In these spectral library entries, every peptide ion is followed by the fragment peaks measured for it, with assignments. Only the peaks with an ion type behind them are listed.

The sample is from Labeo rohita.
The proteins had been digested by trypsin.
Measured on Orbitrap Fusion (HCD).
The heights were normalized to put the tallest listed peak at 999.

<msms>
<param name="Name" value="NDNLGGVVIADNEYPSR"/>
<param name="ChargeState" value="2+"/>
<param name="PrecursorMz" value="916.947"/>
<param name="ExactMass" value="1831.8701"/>
<productMz>175.117 230.075 262.153 344.117 359.202 457.200 522.268 653.281 765.341 880.378 951.407 1064.491 1163.554 1319.663 1376.666</productMz>
<rel_int>194 754 153 497 340 205 257 302 196 292 580 623 999 314 828</rel_int>
<ion>"y1+" "b2+" "y2+" "b3+" "y3+" "b4+" "y4+" "b7-NH3+" "y6+" "y7+" "y8+" "y9+" "y10+" "y12+" "y13+"</ion>
</msms>
Reliability: 99%

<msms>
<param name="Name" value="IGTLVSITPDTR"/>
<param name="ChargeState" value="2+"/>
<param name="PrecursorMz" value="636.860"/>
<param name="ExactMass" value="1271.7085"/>
<productMz>175.117 254.148 272.160 276.165 488.239 589.291 789.405 888.473</productMz>
<rel_int>328 230 240 424 189 360 999 595</rel_int>
<ion>"y1+" "b3-H2O+" "b3+" "y2+" "y4+" "y5+" "y7+" "y8+"</ion>
</msms>
Reliability: 99%

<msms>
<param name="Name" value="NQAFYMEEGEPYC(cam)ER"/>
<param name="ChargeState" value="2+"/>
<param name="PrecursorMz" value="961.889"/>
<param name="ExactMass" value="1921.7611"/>
<productMz>120.080 136.074 175.118 215.111 226.081 243.107 297.116 314.144 444.183 461.211 464.188 724.302 910.365 1039.409 1168.444 1299.486 1462.541 1680.640</productMz>
<rel_int>135 159 141 70 236 999 125 970 88 182 87 685 462 321 446 661 437 194</rel_int>
<ion>"immonium F" "immonium Y" "y1+" "a2+" "b2-NH3+" "b2+" "b3-NH3+" "b3+" "b4-NH3+" "b4+" "y3+" "y5+" "y7+" "y8+" "y9+" "y10+" "y11+" "y13+"</ion>
</msms>
Reliability: 99%

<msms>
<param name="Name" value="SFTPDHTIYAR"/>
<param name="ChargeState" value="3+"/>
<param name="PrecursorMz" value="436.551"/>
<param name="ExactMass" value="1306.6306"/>
<productMz>110.070 120.080 136.075 175.118 207.111 213.086 229.127 235.106 246.154 253.092 350.144 371.701 380.706 392.191 409.216 429.214 438.219 477.740 486.745 515.256 522.299 537.268 623.346 742.393 760.403 875.428 972.477</productMz>
<rel_int>162 296 73 135 999 33 33 125 37 61 45 191 162 45 175 70 57 119 210 52 173 99 321 38 199 129 33</rel_int>
<ion>"immonium H" "immonium F" "immonium Y" "y1+" "a2+" "int. PD" "y2-NH3+" "b2+" "y2+" "int. DH" "int. PDH" "y6-H2O++" "y6++" "y3-NH3+" "y3+" "y7-H2O++" "y7++" "y8-H2O++" "y8++" "int. HTIY" "y4+" "y9++" "y5+" "y6-H2O+" "y6+" "y7+" "y8+"</ion>
</msms>
Reliability: 99%